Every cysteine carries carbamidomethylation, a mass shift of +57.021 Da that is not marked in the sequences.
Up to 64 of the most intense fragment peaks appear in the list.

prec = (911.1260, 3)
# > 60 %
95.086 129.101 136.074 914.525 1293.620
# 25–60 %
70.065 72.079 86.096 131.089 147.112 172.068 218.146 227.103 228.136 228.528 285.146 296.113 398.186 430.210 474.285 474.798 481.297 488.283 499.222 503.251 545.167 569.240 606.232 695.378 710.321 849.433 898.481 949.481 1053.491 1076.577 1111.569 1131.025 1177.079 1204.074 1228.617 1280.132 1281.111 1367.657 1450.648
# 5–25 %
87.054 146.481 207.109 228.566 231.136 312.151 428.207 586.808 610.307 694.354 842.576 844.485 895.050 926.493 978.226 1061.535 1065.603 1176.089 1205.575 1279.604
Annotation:
147.112,y1 +K
218.146,y2 +A
228.136,b2 +LN
1065.603,b9
1111.569,b19^2
1176.089,b20^2 +E
129.101,y1-18
70.065,P immonium
72.079,V immonium
86.096,L/I immonium
136.074,Y immonium
Peptide candidates:
1. LNVVAPWREWDITGREDAIEYAK - 90%
Mass error: -7.5 ppm; Explained intensity: 23%; Cleavages seen: 6 of 22; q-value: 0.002; Observed mass: 2730.356 Da; Residues the ladder does not order: L1-N2, V3-E9, W10-I19

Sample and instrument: Proteins were digested with trypsin. Acquisition instrument: 6540 Q-TOF LC/MS.